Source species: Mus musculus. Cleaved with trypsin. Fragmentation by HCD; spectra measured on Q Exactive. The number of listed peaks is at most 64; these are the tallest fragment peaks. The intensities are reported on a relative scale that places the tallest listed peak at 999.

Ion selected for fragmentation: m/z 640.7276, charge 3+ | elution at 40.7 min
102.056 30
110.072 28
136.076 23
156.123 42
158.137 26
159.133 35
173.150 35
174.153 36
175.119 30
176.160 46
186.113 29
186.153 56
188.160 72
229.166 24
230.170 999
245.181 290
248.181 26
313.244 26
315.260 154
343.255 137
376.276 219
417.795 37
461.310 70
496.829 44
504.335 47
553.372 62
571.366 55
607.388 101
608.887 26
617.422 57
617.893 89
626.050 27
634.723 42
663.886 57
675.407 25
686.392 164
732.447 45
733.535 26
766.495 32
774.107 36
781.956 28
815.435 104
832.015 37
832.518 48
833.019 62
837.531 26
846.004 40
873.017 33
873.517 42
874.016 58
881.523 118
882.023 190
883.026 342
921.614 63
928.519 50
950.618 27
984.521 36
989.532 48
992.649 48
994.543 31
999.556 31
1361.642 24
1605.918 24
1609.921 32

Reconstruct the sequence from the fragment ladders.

The precursor ion (m/z 640.7276, charge 3+) has a neutral mass of 1919.161 Da.

y ions: C-terminus first, starting mass water plus a proton (19.018):
y1 376.276: +357.258 = K(+229.16)
y2 733.535: +357.259 = K(+229.16)
y4 921.614: +188.079 = a mass that would fit G + M, or S + T
y5 992.649: +71.035 = A
How far from the last y ion to MH+? 927.52 = a stretch that the mass alone does not identify

b ions, from the N-terminus, starting at a proton (1.007):
b1 343.255: +342.248 = L/I with the terminal +229.16
b ion 571.366: +228.111 = a mass that would fit D + L/I, or E + V, or M + P
b ion 686.392: +115.026 = D
b ion 815.435: +129.043 = E
b ion 928.519: +113.084 = L/I
b ion 999.556: +71.037 = A

These singly charged ions give only part of the sequence: [TMT6plex]-L<gap 228.111>DELA<gap 188.079>K[TMT6plex]K[TMT6plex]. L stands for leucine or isoleucine, which have the same mass.

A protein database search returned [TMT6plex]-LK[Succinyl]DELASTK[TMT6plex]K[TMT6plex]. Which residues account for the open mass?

228.111 Da is K[Succinyl], whose residues add up to 228.111.
188.079 Da is ST, whose residues add up to 188.080.
Peptide mass: 1919.155 Da (calculated).

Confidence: 90%
Annotation: 230.170 intact tag; 376.276 y1; 686.392 b3; 315.260 a1; 343.255 b1; 815.435 b4; 617.893 y7^2+; 461.310 y4^2+; 921.614 y4; 553.372 y6^2+; 571.366 b2; 928.519 b5; 992.649 y5; 496.829 y5^2+; 634.723 prec-H2O^3+; 417.795 y3^2+; 999.556 b6; 102.056 imm E; 733.535 y2; 608.887 y7-H2O^2+; 675.407 y8^2+